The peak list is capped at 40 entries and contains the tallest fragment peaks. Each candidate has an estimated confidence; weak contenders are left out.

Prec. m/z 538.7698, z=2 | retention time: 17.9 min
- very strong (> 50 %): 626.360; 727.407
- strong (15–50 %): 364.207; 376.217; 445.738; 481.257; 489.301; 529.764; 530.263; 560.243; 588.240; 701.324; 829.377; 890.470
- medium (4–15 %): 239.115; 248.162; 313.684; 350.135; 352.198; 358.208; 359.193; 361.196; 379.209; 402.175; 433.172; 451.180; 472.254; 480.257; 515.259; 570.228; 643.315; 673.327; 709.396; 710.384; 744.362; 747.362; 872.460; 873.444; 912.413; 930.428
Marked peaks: 239.115 [int TH]; 248.162 [y2]; 313.684 [y5++]; 350.135 [b3]; 352.198 [int THI]; 358.208 [y3-H2O]; 359.193 [y3-NH3]; 364.207 [y6++]; 376.217 [y3]; 379.209 [int HIQ]; 402.175 [int YTH]; 433.172 [b4-H2O]; 445.738 [y7++]; 451.180 [b4]; 472.254 [y8-H2O++]; 480.257 [int THIQ]; 481.257 [y8++]; 489.301 [y4]; 515.259 [int YTHI]; 529.764 [prec-H2O++]; 530.263 [prec-H2O++ M+1]; 560.243 [a5]; 570.228 [b5-H2O]; 588.240 [b5]; 626.360 [y5]; 673.327 [a6]; 701.324 [b6]; 709.396 [y6-H2O]; 710.384 [y6-NH3]; 727.407 [y6]; 829.377 [b7]; 872.460 [y7-H2O]; 873.444 [y7-NH3]; 890.470 [y7]; 912.413 [b8-H2O]; 930.428 [b8]
Match: DAYTHIQTK (0.99)
PTMs: none
Elemental formula: C47H73N13O16
Mass error: -4.4 ppm
Share of listed intensity explained: 96%
Precursor neutral mass: 1075.525 Da

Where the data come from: The sample was obtained from Flavobacterium sp. F52. Experimental condition: strain: DSM2064 (UW101); material: whole cells; medium: minimal A medium with xyloglucan. Digestion of the proteins employed trypsin. The peptides were measured on Orbitrap Fusion.